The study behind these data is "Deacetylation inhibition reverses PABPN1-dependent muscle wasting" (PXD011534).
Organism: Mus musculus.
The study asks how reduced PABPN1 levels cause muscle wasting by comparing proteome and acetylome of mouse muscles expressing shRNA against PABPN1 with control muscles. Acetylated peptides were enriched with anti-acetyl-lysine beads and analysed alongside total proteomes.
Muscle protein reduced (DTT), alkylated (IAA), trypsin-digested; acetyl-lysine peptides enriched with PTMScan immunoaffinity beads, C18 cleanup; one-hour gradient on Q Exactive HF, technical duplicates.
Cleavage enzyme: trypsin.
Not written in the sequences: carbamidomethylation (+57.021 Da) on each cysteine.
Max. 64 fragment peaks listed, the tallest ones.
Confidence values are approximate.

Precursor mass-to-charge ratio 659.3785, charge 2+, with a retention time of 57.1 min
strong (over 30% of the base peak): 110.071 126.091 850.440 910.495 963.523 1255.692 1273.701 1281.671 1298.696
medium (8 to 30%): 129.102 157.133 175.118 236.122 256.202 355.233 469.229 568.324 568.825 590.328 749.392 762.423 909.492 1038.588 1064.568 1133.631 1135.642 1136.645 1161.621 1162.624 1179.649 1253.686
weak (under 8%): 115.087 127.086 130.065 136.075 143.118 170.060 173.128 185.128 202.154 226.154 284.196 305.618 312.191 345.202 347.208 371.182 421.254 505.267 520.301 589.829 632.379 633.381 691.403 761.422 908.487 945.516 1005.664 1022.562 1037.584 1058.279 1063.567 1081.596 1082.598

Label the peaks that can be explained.
m/z 126.091: immonium K(ac)-NH3
m/z 143.118: immonium K(ac)
m/z 157.133: a2
m/z 175.118: y1
m/z 185.128: b2
m/z 355.233: b3
m/z 421.254: y3
m/z 749.392: y6
m/z 850.440: y7
m/z 945.516: y8-H2O
m/z 963.523: y8
m/z 1133.631: y9

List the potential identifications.
AIK[+42.0106]LTVNDFVR 99%

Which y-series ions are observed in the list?
y1, y3, y6, y7, y8 and y9.

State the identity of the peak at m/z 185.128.
m/z 185.128 is identified as b2, representing the first 2 residues (AI), charge 1+.